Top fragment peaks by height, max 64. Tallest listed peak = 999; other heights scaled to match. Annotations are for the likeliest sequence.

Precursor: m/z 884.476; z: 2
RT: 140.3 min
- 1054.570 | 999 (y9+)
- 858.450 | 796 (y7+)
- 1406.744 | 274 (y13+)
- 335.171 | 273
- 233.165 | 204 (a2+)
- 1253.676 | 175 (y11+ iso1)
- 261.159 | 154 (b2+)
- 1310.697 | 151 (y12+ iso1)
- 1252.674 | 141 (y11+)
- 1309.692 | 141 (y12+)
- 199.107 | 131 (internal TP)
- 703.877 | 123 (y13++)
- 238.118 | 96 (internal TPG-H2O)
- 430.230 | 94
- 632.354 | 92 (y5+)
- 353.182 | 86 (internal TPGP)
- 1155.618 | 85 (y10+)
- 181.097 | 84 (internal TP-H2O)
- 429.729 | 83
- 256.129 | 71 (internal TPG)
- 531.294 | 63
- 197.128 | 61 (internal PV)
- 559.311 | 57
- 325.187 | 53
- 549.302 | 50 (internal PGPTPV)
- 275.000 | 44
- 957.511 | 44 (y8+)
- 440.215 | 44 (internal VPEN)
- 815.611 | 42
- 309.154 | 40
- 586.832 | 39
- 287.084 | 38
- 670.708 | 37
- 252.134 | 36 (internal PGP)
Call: LFTPGPTPVPENVMLR
Certainty: near certain, 99%
Not ruled out: none
Formula: C81H130N20O22S
Calculated monoisotopic mass: 1766.9389 Da
Intensity explained: 82%
From protein: Aminotransferase, class V (CT0070, Q8KG98)
Protein positions: 5-20
Order taken from the database: L1-F2, P10-E11, N12-R16

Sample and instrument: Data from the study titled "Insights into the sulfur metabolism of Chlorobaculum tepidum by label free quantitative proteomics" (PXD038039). The sample was sourced from Chlorobaculum tepidum TLS. Sample conditions: material: whole cell lysate; time: 20 hours post incubation. Proteins were digested with trypsin. These are HCD spectra.